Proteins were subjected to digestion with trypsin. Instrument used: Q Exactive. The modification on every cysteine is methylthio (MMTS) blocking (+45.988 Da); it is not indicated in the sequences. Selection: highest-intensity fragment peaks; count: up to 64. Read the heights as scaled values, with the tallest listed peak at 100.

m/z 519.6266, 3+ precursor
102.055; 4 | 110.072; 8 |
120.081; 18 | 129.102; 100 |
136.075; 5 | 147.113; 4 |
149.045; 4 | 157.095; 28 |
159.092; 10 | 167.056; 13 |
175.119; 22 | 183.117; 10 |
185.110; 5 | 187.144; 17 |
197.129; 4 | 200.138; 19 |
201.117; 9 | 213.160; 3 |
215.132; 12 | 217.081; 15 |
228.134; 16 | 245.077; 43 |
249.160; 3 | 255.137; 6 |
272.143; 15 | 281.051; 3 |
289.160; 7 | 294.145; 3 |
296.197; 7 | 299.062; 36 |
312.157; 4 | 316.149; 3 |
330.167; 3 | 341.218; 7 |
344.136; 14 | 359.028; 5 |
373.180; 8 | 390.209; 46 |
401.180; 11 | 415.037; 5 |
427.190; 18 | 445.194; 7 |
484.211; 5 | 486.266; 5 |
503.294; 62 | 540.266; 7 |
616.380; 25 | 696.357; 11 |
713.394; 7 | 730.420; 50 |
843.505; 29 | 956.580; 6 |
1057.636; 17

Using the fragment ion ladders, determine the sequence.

The precursor ion at m/z 519.6266 carries charge 3+, so its neutral mass is 1555.858 Da.

The y series goes from the C-terminus, and its starting value is water plus a proton (19.018):
y1 175.119: +156.101 = R
y2 289.160: +114.041 = N
y3 390.209: +101.049 = T
y4 503.294: +113.085 = L/I
y5 616.380: +113.086 = L/I
y6 730.420: +114.040 = N
y7 843.505: +113.085 = L/I
y8 956.580: +113.075 = L/I
y9 1057.636: +101.056 = T
Remaining mass between the last y ion and MH+: 499.23 = a stretch of undetermined residues

These steps get as far as [gap 499.23]TLLNLLTNR, leaving the gaps open. Leu and Ile weigh the same, so both are written L.

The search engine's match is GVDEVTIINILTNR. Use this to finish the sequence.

499.23: GVDEV, 499.228 by calculation
The whole peptide comes to 1555.857 Da, against 1555.858 measured.

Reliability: 99%
Peaks accounted for: a(2) 129.102, y(4) 503.294, y(6) 730.420, y(3) 390.209, internal-DE 245.077, y(7) 843.505, b(2) 157.095, y(5) 616.380, y(1) 175.119, internal-IN-28 200.138, y(9) 1057.636, internal-IN 228.134, internal-DE-28 217.081, b(7)-18 696.357, y(3)-17 373.180, y(2) 289.160, internal-DEVT 445.194, y(6)-17 713.394, internal-IIN 341.218, y(8) 956.580, y(4)-17 486.266, imm. E 102.055, internal-EVT-18 312.157, internal-EVT 330.167